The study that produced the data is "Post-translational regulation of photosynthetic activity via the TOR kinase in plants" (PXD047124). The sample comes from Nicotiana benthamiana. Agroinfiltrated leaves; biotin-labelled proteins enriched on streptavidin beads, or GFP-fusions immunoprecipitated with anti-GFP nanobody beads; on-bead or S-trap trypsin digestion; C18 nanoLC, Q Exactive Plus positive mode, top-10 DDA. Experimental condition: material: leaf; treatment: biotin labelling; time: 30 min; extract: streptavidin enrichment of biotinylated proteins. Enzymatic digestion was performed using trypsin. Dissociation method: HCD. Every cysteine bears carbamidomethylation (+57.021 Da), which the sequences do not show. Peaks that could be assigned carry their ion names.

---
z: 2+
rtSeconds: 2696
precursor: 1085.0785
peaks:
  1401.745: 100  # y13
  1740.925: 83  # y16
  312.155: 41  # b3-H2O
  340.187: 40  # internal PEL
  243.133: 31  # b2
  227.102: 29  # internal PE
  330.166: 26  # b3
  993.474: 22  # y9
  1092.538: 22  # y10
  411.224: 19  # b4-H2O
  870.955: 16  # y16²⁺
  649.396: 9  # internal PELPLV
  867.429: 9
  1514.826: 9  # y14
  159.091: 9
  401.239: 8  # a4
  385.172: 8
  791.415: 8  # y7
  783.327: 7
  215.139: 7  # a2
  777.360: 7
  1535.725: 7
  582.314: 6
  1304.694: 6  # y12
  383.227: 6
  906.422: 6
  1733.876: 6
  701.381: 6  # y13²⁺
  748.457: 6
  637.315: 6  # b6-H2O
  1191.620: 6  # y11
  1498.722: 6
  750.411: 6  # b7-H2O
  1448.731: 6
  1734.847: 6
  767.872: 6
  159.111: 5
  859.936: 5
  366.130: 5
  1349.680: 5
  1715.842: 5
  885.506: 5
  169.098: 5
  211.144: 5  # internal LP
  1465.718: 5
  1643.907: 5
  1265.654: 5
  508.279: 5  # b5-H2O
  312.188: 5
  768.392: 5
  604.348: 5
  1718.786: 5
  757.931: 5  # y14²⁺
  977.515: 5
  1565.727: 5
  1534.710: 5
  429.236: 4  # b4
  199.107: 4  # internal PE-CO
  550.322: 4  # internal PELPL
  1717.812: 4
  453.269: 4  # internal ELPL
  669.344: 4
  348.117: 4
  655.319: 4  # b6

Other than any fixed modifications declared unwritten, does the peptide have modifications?
No modification to report.

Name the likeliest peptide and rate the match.
#1 IESVPELPLVVSDSVESIEK (99%)

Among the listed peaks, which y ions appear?
y7, y9, y10, y11, y12, y13, y14 and y16.